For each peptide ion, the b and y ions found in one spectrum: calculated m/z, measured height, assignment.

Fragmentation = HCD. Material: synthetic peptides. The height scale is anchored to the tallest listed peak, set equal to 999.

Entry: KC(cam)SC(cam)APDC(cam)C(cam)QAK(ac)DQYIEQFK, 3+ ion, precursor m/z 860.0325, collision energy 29
BEGIN PEAKS
> 147.113, 220 [y1]
> 289.133, 40 [b2]
> 294.181, 360 [y2]
> 376.165, 40 [b3]
> 422.240, 260 [y3]
> 490.175, 50 [b8++]
> 536.196, 50 [b4]
> 551.282, 579 [y4]
> 570.190, 60 [b9++]
> 607.233, 839 [b5]
> 620.814, 40 [y9++]
> 664.366, 420 [y5]
> 669.738, 140 [b11++]
> 754.791, 70 [b12++]
> 819.312, 320 [b7]
> 827.430, 539 [y6]
> 876.334, 50 [b14++]
> 955.488, 270 [y7]
> 957.866, 80 [b15++]
> 979.343, 280 [b8]
> 986.432, 180 [y15++]
> 1070.515, 999 [y8]
> 1139.374, 170 [b9]
> 1240.621, 559 [y9]
> 1267.432, 170 [b10]
> 1311.658, 380 [y10]
> 1338.469, 210 [b11]
END PEAKS

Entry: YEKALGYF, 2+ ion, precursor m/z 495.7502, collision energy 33
BEGIN PEAKS
> 166.086, 999 [y1]
> 293.113, 80 [b2]
> 329.150, 110 [y2]
> 386.171, 20 [y3]
> 421.208, 40 [b3]
> 492.245, 90 [b4]
> 605.329, 40 [b5]
> 662.351, 200 [b6]
> 698.387, 180 [y6]
> 825.414, 110 [b7]
> 827.430, 80 [y7]
END PEAKS

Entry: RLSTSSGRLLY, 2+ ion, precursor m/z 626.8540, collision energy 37
BEGIN PEAKS
> 182.081, 460 [y1]
> 270.192, 90 [b2]
> 295.165, 210 [y2]
> 357.224, 50 [b3]
> 423.233, 999 [b8++]
> 458.272, 140 [b4]
> 479.775, 250 [b9++]
> 536.317, 360 [b10++]
> 621.372, 70 [y5]
> 632.336, 200 [b6]
> 689.358, 300 [b7]
> 708.404, 120 [y6]
> 795.436, 200 [y7]
> 896.484, 250 [y8]
> 983.516, 549 [y9]
> 1096.600, 380 [y10]
END PEAKS